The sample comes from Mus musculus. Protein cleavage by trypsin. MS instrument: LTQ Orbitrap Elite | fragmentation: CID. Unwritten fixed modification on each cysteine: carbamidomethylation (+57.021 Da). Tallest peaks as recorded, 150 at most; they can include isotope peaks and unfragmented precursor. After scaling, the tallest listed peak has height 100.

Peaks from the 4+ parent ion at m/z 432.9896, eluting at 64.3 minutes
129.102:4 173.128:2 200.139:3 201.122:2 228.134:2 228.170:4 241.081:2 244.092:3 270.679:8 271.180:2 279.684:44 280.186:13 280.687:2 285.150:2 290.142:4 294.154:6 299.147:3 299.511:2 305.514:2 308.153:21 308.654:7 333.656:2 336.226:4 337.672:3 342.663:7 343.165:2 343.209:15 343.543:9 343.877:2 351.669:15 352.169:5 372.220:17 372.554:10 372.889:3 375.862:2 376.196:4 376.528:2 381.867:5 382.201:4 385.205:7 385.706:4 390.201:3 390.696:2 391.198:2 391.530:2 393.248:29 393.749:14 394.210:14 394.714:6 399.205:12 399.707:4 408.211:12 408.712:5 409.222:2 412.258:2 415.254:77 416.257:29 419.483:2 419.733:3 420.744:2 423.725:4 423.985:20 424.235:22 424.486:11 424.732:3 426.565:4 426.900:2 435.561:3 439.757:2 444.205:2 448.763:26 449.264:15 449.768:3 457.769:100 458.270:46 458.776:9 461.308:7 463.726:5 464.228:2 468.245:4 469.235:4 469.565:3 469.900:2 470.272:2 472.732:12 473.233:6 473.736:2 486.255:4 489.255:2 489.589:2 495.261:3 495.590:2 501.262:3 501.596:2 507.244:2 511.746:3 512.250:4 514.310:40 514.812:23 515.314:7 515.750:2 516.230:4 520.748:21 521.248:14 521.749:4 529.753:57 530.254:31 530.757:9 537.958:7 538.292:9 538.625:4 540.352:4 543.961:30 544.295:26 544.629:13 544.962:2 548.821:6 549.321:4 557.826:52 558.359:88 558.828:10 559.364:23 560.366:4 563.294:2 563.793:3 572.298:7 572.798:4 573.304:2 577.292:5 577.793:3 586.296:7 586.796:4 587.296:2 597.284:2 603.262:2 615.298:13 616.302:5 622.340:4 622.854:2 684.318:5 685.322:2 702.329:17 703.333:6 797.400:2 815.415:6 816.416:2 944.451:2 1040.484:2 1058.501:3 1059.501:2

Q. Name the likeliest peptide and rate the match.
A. VKEEESLENIPSVKK, very strong, 99%

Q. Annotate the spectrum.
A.
- y4, 461.308
- y5, 558.359
- y5(2+), 279.684
- y6(2+), 336.226
- y7(2+), 393.248
- y8(2+), 457.769
- y8(3+), 305.514
- y9(2+), 514.310
- y9(3+), 343.209
- y10(2+), 557.826
- y10(3+), 372.220
- y13(3+), 501.262
- y13(4+), 376.196
- y14(3+), 543.961
- b2, 228.170
- b4, 486.255
- b5, 615.298
- b5(2+), 308.153
- b6, 702.329
- b6(2+), 351.669
- b7, 815.415
- b7(2+), 408.211
- b8, 944.451
- b8(2+), 472.732
- b9, 1058.501
- b9(2+), 529.753
- b10(2+), 586.296
- y1-18, 129.102
- y5-18, 540.352
- y5-18(2+), 270.679
- y8-18(2+), 448.763
- y10-18(2+), 548.821
- b4-18, 468.245
- b5-18, 597.284
- b5-18(2+), 299.147
- b6-18, 684.318
- b6-18(2+), 342.663
- b7-18, 797.400
- b7-18(2+), 399.205
- b8-18(2+), 463.726
- b9-18, 1040.484
- b9-18(2+), 520.748
- b10-18(2+), 577.292
- internal SL-28, 173.128
- internal NI-28, 200.139
- internal SL, 201.122
- internal NI, 228.134
- internal EN, 244.092
- internal PSVK, 412.258
- internal KEEE, 516.230
- y5-18(2+) 13C, 271.180
- y5(2+) 13C, 280.186
- y5(2+) 13C2, 280.687
- b5(2+) 13C, 308.654
- b6-18(2+) 13C, 343.165
- y9(3+) 13C, 343.543
- y9(3+) 13C2, 343.877
- b6(2+) 13C, 352.169
- y10(3+) 13C, 372.554
- y10(3+) 13C2, 372.889
- y7(2+) 13C, 393.749
- b7-18(2+) 13C, 399.707
- b7(2+) 13C, 408.712
- y8-18(2+) 13C, 449.264
- y8-18(2+) 13C2, 449.768
- y8(2+) 13C, 458.270
- y8(2+) 13C2, 458.776
- b8-18(2+) 13C, 464.228
- b8(2+) 13C, 473.233
- b8(2+) 13C2, 473.736
- y13(3+) 13C, 501.596
- y9(2+) 13C, 514.812
- y9(2+) 13C2, 515.314
- b9-18(2+) 13C, 521.248
- b9-18(2+) 13C2, 521.749
- b9(2+) 13C, 530.254
- b9(2+) 13C2, 530.757
- y14(3+) 13C, 544.295
- y14(3+) 13C2, 544.629
- y14(3+) 13C3, 544.962
- y10-18(2+) 13C, 549.321
- y5 13C, 559.364
- y5 13C2, 560.366
- b10-18(2+) 13C, 577.793
- b10(2+) 13C, 586.796
- b10(2+) 13C2, 587.296
- b5 13C, 616.302
- b6-18 13C, 685.322
- b6 13C, 703.333
- b7 13C, 816.416
- b9 13C, 1059.501